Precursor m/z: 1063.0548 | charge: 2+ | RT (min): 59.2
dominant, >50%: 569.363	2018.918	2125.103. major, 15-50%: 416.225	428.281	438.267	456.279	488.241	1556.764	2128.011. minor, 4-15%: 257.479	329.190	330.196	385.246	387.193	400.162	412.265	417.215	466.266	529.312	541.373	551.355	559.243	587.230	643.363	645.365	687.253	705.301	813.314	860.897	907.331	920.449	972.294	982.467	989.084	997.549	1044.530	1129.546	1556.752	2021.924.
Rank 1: ALSALLPC(+57.02)AVSGNEVNISPGR
Match probability: 0.90
Mass error: -2.2 ppm | Bond coverage: 7 of 20 | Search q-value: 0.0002 | Source protein: E3 ubiquitin-protein ligase HERC2 (HERC2, O95714) | Residues: 907-927 | Organism: Homo sapiens
Fragment annotation: y3 +PGR = 329.190, y4 +S = 416.225, y5 +I = 529.312, y6 +N = 643.363, y11 = 1129.546, y15 = 1556.752, b5 = 456.279, b6 +L = 569.363, b5-H2O = 438.267, b6-H2O = 551.355, a6 = 541.373, precursor = 2125.103, LSAL internal = 385.246

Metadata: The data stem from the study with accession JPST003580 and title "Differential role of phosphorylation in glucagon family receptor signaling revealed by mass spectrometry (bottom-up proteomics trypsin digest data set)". The sample derives from Homo sapiens. Sample conditions: strain: FreeStyle 293-F; material: cells; treatment: biotinylated GCGR agonist; dose: 1 µM; time: 10 min. The proteins underwent trypsin digestion.